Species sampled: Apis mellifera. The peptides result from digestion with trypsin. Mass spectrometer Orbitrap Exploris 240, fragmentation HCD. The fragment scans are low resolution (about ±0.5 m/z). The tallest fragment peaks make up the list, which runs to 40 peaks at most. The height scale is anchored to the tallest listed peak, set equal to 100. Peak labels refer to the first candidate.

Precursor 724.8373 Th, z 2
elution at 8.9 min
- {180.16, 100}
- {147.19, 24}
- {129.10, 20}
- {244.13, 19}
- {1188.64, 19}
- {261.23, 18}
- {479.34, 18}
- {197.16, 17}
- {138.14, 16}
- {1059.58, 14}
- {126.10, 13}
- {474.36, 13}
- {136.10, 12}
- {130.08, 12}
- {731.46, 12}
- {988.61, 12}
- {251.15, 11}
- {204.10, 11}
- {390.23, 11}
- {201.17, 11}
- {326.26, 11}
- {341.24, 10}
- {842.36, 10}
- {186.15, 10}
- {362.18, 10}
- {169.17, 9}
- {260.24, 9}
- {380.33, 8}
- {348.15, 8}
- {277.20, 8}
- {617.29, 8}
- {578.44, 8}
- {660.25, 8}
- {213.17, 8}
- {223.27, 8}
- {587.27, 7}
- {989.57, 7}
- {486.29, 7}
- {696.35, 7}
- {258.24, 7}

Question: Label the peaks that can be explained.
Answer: y1 147.19 | y1-18 129.10 | b2-17 244.13 | y10 1188.64 | b2 261.23 | y9 1059.58 | y6 731.46 | y8 988.61 | b3 390.23 | a3 362.18 | y2 260.24 | y5 617.29 | y8 M+1 989.57 | y4-17 486.29

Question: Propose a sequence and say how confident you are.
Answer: LM[Oxidation]EAEQNNENIK (0.99)